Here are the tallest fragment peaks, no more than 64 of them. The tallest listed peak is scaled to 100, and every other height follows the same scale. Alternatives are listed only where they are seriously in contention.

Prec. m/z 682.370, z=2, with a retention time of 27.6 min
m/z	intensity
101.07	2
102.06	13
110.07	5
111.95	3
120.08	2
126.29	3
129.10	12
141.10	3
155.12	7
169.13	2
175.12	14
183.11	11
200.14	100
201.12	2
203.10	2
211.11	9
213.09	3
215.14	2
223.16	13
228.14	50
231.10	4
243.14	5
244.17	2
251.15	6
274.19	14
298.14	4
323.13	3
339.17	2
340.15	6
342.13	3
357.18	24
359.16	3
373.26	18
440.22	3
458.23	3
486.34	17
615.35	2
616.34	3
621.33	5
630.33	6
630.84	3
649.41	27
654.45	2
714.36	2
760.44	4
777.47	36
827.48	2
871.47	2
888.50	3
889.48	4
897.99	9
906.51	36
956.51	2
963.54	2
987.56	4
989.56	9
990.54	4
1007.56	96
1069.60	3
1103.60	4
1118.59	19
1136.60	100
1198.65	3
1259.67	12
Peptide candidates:
1) NLETEQYLVVR (99%)
PTMs: none
Calculated monoisotopic mass: 1362.7143 Da
Bond coverage: 9 of 10
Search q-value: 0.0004
Cleavage: one end was not made by the enzyme
Order not shown by the fragments: N1-L2
Fragment ions:
  101.07 immonium Q
  102.06 immonium E
  175.12 y1+
  200.14 a2+
  203.10 int. ET-CO
  211.11 b2-NH3+
  213.09 int. ET-H2O
  215.14 int. LE-CO
  228.14 b2+
  231.10 int. ET
  243.14 int. LE
  274.19 y2+
  339.17 b3-H2O+
  340.15 b3-NH3+
  357.18 b3+
  359.16 int. TEQ
  373.26 y3+
  440.22 b4-H2O+
  458.23 b4+
  486.34 y4+
  616.34 y10-H2O++
  649.41 y5+
  760.44 y6-NH3+
  777.47 y6+
  888.50 y7-H2O+
  889.48 y7-NH3+
  906.51 y7+
  1007.56 y8+
  1118.59 y9-H2O+
  1136.60 y9+

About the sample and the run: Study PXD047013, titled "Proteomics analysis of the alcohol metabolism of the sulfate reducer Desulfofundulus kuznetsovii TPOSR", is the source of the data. Sample: Desulfofundulus sp. TPOSR. The sample: strain: TPOSR (DSM 110707); genome: GCF_011393055.1; material: cells; time: mid-exponential phase. Proteins were proteolysed with trypsin. How were the spectra acquired? On Orbitrap Exploris 480, using HCD.